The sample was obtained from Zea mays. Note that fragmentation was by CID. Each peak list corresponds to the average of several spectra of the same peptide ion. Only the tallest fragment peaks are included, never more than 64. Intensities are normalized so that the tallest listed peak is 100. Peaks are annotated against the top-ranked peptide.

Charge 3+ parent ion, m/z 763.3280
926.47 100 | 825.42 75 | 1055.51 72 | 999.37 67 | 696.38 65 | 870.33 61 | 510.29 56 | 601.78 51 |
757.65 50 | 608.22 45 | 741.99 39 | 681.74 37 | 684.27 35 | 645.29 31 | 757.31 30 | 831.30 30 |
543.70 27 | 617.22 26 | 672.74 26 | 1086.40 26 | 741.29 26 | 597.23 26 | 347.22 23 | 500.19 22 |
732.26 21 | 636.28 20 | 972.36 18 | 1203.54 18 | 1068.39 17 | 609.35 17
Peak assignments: 926.47 is y8 | 825.42 is y7 | 1055.51 is y9 | 999.37 is b9 | 696.38 is y6 | 870.33 is b8 | 510.29 is y4 | 601.78 is y10(2+) | 757.65 is precursor-NH3(3+) | 608.22 is b11-H2O(2+) | 741.99 is precursor-CH4SO(3+) | 681.74 is b12(2+) | 684.27 is b6 | 645.29 is y11(2+) | 757.31 is precursor-H2O(3+) | 831.30 is b15-H2O(2+) | 543.70 is b10(2+) | 617.22 is b11(2+) | 672.74 is b12-H2O(2+) | 1086.40 is b10 | 741.29 is b7 | 597.23 is b5 | 347.22 is y3 | 500.19 is b9(2+) | 732.26 is b13(2+) | 636.28 is y11-H2O(2+) | 1068.39 is b10-H2O | 609.35 is y5
Top hit: VHC[Carbamidomethyl]AESGEESM[Oxidation]ETESVYSLK - 0.99
Chemical formula: C93H146N24O39S2
Monoisotopic mass: 2286.9620 Da
Backbone bonds with an ion: 13 of 19
Stretches of unproven order: V1-E5, S18-K20